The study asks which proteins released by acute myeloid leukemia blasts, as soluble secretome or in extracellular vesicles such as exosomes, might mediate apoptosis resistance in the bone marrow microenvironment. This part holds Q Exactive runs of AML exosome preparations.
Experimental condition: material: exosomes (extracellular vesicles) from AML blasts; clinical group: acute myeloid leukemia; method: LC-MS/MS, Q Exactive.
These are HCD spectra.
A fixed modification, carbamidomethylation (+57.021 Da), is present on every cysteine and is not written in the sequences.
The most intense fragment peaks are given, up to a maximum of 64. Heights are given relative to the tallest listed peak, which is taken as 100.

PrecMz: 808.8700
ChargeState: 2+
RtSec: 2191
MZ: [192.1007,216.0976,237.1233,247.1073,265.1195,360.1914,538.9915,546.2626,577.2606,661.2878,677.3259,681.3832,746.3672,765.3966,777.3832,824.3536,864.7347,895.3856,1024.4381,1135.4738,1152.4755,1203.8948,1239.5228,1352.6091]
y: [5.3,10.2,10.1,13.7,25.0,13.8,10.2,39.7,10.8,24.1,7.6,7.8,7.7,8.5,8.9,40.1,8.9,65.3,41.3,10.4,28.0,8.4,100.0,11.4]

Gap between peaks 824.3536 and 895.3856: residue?
The observed gap, 71.0320, agrees with the residue mass of alanine (A), 71.0371.

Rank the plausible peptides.
YTISQEAYDQRQD
P(correct): 0.99
Also possible: -

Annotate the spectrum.
SQ internal 216.0976, a2 237.1233, b2-H2O 247.1073, b2 265.1195, b3-H2O 360.1914, y4 546.2626, y5 661.2878, y6 824.3536, y7 895.3856, y8 1024.4381, y9-NH3 1135.4738, y9 1152.4755, y10 1239.5228, y11 1352.6091

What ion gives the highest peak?
What appears at m/z 1239.5228 is y10, namely the last 10 residues (SQEAYDQRQD), charge 1+.

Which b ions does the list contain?
b2.

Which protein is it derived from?
Tubulin-folding cofactor B (TBCB, Q99426), residues 107 to 119.

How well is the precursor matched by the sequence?
That is an error of +8.7 ppm, since the calculated m/z is 808.8630.